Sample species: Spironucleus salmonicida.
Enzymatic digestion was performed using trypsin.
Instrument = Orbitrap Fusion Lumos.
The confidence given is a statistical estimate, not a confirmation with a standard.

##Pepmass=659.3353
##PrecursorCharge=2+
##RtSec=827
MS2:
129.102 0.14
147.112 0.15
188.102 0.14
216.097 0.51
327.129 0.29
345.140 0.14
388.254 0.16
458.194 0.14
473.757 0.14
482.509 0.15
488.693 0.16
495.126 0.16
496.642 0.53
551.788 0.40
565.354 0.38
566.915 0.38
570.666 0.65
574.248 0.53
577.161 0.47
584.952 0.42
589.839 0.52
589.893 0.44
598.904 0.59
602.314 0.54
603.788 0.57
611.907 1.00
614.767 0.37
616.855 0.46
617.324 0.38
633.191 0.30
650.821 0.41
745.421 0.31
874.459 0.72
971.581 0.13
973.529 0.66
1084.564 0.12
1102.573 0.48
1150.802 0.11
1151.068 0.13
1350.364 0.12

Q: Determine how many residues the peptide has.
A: The peptide is 11 residues long.

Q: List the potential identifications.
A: NTEVEKNDQLK
Probability correct: 99%

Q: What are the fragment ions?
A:
874.46 → y7
973.53 → y8
602.31 → y10^2
216.10 → b2
1102.57 → y9
650.82 → prec-17^2
551.79 → y9^2
617.32 → y5
745.42 → y6
327.13 → b3-18
388.25 → y3
147.11 → y1
345.14 → b3
129.10 → y1-18
188.10 → a2
1084.56 → y9-18

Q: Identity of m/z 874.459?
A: The ion y7 gives the peak at m/z 874.459; it corresponds to the last 7 residues (EKNDQLK), charge 1+.

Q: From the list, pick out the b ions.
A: b2 and b3.

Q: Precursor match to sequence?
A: theoretical_mz=659.3359; error=-0.9 ppm.

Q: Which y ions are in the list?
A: y1, y3, y5, y6, y7, y8, y9 and y10.